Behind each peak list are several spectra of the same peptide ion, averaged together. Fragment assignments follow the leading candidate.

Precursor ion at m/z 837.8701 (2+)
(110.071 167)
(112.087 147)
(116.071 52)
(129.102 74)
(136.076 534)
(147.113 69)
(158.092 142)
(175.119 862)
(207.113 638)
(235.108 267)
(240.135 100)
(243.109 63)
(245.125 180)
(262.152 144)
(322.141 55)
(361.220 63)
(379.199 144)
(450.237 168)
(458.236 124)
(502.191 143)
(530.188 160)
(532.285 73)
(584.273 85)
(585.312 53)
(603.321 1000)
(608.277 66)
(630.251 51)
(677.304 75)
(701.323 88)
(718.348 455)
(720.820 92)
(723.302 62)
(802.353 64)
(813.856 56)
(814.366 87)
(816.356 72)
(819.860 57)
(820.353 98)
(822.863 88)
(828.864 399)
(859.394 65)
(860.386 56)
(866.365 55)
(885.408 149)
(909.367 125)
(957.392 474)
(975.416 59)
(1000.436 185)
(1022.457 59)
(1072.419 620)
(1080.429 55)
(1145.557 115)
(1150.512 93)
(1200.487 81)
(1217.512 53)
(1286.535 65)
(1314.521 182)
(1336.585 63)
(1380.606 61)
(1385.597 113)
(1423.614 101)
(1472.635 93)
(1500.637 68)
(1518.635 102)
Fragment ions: 603.321 y6, 175.119 y1, 207.113 a2, 1072.419 b11, 136.076 immonium Y, 957.392 b10, 718.348 y7, 828.864 prec-H2O++, 235.108 b2, 1314.521 b14, 245.125 y2-NH3, 530.188 b5, 112.087 immonium R-NH3, 262.152 y2, 502.191 a5, 158.092 y1-NH3, 458.236 y4-NH3, 1145.557 y12, 1423.614 y15-NH3, 720.820 y15++, 701.323 y7-NH3, 1200.487 b13, 677.304 y14++, 532.285 y5, 816.356 y8-NH3, 1286.535 a14, 802.353 y16++, 243.109 internal AGN, 361.220 y3, 1336.585 y14-NH3, 322.141 b3, 585.312 y6-H2O
Sequences that fit:
- AYSGEGAIADDAGNVSR + a sodium ion in place of a proton (+21.982 Da) (site open)	high
Protein's organism: Escherichia coli

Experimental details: Source species: Escherichia coli. Precursors were fragmented using HCD.